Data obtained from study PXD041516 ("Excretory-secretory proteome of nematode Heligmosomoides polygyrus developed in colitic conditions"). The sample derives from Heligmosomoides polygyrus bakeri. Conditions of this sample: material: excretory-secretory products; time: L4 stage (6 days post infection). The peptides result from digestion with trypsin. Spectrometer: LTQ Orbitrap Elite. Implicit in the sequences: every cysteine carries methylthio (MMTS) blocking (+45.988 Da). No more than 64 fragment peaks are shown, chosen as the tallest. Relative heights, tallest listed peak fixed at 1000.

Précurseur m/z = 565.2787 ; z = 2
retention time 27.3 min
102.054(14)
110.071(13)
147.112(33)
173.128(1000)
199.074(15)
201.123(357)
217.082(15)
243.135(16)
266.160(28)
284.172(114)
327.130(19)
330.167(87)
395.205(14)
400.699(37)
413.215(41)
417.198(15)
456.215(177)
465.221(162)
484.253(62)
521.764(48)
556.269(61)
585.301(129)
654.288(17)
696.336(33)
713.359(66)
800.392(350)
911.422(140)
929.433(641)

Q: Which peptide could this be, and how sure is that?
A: SIESQTAEHK
Chance of being right: 99%
Runners-up: none

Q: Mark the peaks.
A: y1 = 147.112, y2 = 284.172, y3 = 413.215, y4 = 484.253, y5 = 585.301, y6 = 713.359, y7 = 800.392, y7++ = 400.699, y8 = 929.433, y8++ = 465.221, y9++ = 521.764, b2 = 201.123, b3 = 330.167, b4 = 417.198, y2-H2O = 266.160, y3-H2O = 395.205, y6-NH3 = 696.336, y8-H2O = 911.422, y8-H2O++ = 456.215, a2 = 173.128, parent-H2O++ = 556.269, int(ES-H2O) = 199.074, int(ES) = 217.082, int(IE) = 243.135, imm E = 102.054, imm H = 110.071

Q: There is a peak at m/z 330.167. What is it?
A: Ion b3 is the peak at m/z 330.167: the first 3 residues (SIE), charge 1+.

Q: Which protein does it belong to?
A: EGF-like domain-containing protein (HPBE_LOCUS12017, A0A183FUV5), residues 123 to 132.

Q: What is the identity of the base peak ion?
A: The ion observed at m/z 173.128 is a2. It represents the first 2 residues (SI), charge 1+, minus CO.